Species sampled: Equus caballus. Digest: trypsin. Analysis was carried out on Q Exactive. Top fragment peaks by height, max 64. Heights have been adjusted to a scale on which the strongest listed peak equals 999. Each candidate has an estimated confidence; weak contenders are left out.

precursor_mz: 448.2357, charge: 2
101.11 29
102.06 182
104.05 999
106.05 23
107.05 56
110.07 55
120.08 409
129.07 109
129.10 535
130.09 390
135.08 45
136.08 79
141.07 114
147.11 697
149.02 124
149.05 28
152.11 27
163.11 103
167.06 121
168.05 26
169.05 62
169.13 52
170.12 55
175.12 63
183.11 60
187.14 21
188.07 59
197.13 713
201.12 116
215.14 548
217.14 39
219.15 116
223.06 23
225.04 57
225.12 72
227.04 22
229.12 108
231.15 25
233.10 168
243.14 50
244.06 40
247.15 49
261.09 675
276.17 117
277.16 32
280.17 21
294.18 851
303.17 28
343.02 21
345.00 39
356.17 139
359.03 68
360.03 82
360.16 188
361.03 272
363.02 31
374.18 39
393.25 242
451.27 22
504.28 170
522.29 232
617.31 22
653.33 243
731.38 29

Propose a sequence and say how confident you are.
ELMEVFK
Match probability: 99%

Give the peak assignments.
101.11 (imm K), 102.06 (a(1)), 104.05 (imm M), 120.08 (imm F), 129.10 (y(1)-H2O), 130.09 (y(1)-NH3), 147.11 (y(1)), 201.12 (int EV-CO), 215.14 (a(2)), 219.15 (int VF-CO), 225.12 (b(2)-H2O), 229.12 (int EV), 233.10 (int ME-CO), 243.14 (b(2)), 247.15 (int VF), 261.09 (int ME), 276.17 (y(2)-H2O), 277.16 (y(2)-NH3), 294.18 (y(2)), 356.17 (b(3)-H2O), 360.16 (int MEV), 374.18 (b(3)), 393.25 (y(3)), 504.28 (y(4)-H2O), 522.29 (y(4)), 653.33 (y(5))

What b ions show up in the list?
b2 and b3.

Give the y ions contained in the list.
y1, y2, y3, y4 and y5.

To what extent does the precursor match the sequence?
A theoretical m/z of 448.2333 puts the error at +5.3 ppm.